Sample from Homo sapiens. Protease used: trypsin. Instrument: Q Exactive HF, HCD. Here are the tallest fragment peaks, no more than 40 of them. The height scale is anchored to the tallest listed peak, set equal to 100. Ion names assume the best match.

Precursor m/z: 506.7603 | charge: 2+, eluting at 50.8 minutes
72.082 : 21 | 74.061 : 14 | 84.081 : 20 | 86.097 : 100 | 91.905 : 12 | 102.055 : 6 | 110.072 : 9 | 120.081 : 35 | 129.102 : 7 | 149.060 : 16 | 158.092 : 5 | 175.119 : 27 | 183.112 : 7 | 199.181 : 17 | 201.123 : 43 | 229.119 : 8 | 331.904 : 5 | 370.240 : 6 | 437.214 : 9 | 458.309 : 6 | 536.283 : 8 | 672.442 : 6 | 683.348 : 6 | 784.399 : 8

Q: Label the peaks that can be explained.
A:
| m/z | ion |
|---|---|
| 175.119 | y1 |
| 437.214 | y3 |
| 536.283 | y4 |
| 683.348 | y5 |
| 784.399 | y6 |
| 229.119 | b2 |
| 158.092 | y1-NH3 |
| 201.123 | a2 |
| 72.082 | immonium V |
| 74.061 | immonium T |
| 86.097 | immonium L/I |
| 120.081 | immonium F |

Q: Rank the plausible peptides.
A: DLTFVFDR
P(correct): 0.99

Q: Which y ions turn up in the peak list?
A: y1, y3, y4, y5 and y6.